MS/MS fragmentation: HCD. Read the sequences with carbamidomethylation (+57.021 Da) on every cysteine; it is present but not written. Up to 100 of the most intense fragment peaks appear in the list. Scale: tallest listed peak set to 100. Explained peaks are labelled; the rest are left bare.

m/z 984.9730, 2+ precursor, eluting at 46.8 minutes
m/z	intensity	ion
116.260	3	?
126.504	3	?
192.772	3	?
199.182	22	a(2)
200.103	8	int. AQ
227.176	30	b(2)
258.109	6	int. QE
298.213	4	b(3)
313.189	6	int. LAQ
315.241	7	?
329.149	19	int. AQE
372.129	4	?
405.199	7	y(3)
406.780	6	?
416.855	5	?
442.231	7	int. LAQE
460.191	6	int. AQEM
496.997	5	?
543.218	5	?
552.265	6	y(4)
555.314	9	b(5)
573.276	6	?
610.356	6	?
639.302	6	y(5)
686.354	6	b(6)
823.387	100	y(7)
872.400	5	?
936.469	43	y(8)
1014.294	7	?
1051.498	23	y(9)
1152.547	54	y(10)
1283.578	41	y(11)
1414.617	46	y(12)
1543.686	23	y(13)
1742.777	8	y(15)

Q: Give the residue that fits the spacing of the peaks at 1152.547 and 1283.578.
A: A gap of 131.031 fits methionine (M), residue mass 131.040.

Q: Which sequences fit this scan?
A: ILAQEMMTDLPSSFEEK
Reliability: secure

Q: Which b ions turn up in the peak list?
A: b2, b3, b5 and b6.

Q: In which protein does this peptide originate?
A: Sterol carrier protein 2 (SCP2, P22307), residues 254 to 270.

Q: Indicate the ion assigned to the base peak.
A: The peak at m/z 823.387 comes from y(7), that is, the last 7 residues (PSSFEEK), charge 1+.